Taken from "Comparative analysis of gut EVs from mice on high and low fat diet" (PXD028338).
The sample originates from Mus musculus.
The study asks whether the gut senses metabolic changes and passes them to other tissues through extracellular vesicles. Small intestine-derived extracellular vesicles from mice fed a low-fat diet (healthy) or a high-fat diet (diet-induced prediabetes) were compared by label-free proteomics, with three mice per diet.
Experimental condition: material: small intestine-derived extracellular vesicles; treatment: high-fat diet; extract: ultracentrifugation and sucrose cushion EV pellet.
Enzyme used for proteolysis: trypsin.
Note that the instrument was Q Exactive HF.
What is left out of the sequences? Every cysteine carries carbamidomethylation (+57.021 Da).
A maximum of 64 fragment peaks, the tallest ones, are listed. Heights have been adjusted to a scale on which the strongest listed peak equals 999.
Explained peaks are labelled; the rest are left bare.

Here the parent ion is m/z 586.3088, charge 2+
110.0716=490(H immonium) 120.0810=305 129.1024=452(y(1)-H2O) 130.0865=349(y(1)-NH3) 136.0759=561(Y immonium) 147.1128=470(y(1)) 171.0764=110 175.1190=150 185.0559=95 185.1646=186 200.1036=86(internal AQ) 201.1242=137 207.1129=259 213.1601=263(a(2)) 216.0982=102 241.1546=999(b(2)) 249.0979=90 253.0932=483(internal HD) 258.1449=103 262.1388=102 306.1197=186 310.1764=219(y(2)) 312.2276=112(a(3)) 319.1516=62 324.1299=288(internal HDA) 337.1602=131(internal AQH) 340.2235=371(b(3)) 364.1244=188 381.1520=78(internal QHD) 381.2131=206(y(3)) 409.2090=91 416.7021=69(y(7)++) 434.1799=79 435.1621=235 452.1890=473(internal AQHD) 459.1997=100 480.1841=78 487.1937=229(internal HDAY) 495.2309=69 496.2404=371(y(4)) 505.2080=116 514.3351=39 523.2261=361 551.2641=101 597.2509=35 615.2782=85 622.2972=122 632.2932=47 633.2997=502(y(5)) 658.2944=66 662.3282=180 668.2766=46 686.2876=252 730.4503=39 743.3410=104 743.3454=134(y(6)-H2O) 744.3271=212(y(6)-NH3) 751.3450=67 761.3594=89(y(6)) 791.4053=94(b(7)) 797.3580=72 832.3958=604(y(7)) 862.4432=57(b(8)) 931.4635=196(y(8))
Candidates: {"[Formyl]-VLVAQHDAYK": "fairly confident, 90%"}
PTMs: formylation on the N-terminus; Formula: C53H82N14O16; Calculated monoisotopic mass: 1170.6033 Da; Intensity explained: 66%; Cleavages seen: 8 of 9; Precursor neutral mass: 1170.603 Da; Order not shown by the fragments: V1-L2